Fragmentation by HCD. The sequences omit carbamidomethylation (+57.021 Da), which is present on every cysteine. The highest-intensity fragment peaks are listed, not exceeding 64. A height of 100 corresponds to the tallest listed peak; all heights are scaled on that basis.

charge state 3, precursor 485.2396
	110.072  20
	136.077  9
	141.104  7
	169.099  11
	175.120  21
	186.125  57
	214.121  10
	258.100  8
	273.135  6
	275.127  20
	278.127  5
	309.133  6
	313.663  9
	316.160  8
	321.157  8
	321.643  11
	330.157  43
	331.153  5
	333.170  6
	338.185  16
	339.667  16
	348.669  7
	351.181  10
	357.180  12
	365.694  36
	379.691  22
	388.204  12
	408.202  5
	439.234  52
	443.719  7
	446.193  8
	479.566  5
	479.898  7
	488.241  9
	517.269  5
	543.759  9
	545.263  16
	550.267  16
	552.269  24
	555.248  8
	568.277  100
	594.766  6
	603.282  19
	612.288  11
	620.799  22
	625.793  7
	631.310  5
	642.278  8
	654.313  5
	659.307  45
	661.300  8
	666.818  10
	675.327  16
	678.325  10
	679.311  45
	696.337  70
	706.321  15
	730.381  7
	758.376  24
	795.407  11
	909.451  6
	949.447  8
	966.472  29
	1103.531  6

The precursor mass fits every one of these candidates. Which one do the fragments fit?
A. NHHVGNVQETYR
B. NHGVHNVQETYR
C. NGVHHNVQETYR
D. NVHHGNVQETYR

D, that is, NVHHGNVQETYR.

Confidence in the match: 0.99
Fragment assignments: {"y4": 568.277, "y5": 696.337, "a2": 186.125, "y3": 439.234, "y5-NH3": 679.311, "b6": 659.307, "b6^2": 330.157, "y8": 966.472, "y9^2": 552.269, "b7": 758.376, "b7^2": 379.691, "y10^2": 620.799, "y1": 175.120, "Imm-H": 110.072, "internal HH": 275.127, "y5-H2O^2": 339.667, "y4-H2O": 550.267, "b5": 545.263, "y2": 338.185, "internal VQE": 357.180, "y6": 795.407, "b6-NH3^2": 321.643, "y10-NH3^2": 612.288, "b3": 351.181, "y5-H2O": 678.325, "b2": 214.121, "Imm-Y": 136.077, "y9-NH3^2": 543.759, "b4": 488.241, "y8-NH3": 949.447, "b6-NH3": 642.278, "internal HHGN": 446.193, "y2-NH3": 321.157, "precursor-NH3^3+i": 479.898, "a7": 730.381, "b8^2": 443.719, "y5^2": 348.669, "b5^2": 273.135, "internal HGN": 309.133, "b3-H2O": 333.170, "y9": 1103.531, "y7": 909.451, "precursor-NH3^3": 479.566, "internal HGNV": 408.202, "a5": 517.269, "a6": 631.310}